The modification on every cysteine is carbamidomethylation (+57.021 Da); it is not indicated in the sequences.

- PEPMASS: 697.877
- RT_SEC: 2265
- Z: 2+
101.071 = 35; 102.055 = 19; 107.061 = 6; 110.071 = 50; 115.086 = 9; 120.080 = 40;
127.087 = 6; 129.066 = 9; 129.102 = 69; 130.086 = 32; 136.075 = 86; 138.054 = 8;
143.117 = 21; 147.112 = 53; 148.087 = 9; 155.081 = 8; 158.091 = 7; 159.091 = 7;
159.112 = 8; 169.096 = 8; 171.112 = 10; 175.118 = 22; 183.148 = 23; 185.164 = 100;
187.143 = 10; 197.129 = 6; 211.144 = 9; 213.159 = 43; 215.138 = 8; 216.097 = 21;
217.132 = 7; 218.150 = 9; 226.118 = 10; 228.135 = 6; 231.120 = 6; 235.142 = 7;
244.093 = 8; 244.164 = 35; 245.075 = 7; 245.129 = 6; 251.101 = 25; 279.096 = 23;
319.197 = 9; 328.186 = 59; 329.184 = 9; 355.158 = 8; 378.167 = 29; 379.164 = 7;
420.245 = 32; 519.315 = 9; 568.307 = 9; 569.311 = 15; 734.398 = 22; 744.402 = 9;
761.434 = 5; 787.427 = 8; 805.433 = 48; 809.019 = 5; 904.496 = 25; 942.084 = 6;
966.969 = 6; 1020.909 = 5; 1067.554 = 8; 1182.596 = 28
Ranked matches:
1) IVDYVASQVTTAK | 0.99
Molecular formula: C62H103N15O21; Monoisotopic mass: 1393.7453 Da; Explained intensity: 65%; Specificity: one end was not made by the enzyme
Labelled peaks: 185.164 (a2); 136.075 (Imm-Y); 129.102 (y1-H2O); 328.186 (b3); 147.112 (y1); 805.433 (y8); 213.159 (b2); 101.071 (Imm-Q); 420.245 (y4); 130.086 (y1-NH3); 378.167 (int. VDY); 1182.596 (y11); 251.101 (int. DY-CO); 904.496 (y9); 279.096 (int. DY); 734.398 (y7); 143.117 (int. VA-CO); 216.097 (int. SQ); 171.112 (int. VA); 519.315 (y5); 218.150 (y2); 319.197 (y3); 787.427 (y8-H2O); 1067.554 (y10); 228.135 (int. QV)

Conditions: Proteolysis: trypsin. Fragmentation: HCD; instrument: Q Exactive.